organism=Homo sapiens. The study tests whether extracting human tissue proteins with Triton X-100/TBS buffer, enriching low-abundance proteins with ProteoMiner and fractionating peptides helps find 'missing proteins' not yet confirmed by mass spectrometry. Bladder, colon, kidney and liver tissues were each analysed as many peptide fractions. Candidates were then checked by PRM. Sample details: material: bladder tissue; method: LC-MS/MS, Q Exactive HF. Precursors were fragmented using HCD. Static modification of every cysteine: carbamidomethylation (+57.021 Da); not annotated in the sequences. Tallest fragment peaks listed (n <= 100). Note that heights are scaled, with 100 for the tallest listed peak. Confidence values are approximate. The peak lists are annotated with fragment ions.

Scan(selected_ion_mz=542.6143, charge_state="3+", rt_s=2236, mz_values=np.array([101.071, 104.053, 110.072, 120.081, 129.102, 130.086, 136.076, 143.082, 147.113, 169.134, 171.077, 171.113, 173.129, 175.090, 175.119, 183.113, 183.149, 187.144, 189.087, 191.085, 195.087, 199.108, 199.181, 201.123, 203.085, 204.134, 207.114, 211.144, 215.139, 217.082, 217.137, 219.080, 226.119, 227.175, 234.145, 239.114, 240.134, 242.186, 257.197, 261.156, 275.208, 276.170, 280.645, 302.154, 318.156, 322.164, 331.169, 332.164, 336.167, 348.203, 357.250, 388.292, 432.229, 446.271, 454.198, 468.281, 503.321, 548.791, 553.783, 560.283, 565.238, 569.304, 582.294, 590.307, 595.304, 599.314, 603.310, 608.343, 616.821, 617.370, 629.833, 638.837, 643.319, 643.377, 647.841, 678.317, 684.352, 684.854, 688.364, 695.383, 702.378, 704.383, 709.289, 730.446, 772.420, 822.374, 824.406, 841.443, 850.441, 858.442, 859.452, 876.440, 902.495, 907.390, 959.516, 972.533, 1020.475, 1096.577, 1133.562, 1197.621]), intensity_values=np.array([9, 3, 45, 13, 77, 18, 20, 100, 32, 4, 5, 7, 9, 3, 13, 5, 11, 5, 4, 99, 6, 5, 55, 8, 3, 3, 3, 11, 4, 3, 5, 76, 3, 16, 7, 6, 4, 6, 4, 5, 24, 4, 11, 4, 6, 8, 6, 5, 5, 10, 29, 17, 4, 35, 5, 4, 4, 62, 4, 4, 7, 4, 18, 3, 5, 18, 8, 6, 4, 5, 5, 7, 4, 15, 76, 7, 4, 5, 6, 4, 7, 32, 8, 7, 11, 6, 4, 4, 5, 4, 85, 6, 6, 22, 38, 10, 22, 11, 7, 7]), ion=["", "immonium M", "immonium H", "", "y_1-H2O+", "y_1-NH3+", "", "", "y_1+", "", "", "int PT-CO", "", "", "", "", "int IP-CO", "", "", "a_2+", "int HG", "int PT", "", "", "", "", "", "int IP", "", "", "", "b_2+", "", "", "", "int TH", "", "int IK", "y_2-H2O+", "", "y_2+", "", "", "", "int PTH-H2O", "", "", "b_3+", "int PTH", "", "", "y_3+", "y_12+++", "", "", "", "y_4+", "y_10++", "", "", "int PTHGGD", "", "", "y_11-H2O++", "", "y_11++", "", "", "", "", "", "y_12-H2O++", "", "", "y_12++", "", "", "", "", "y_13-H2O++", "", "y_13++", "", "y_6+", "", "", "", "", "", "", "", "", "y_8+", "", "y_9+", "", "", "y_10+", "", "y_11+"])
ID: SMIPTHGGDINDIKK, 0.99
Mods: none
Calculated mass: 1624.8243 Da
Precursor error: -2.0 ppm
Bonds covered: 11 of 14
From protein: Pre-mRNA-processing factor 6 (PRPF6, O94906)
Neutral mass: 1624.821 Da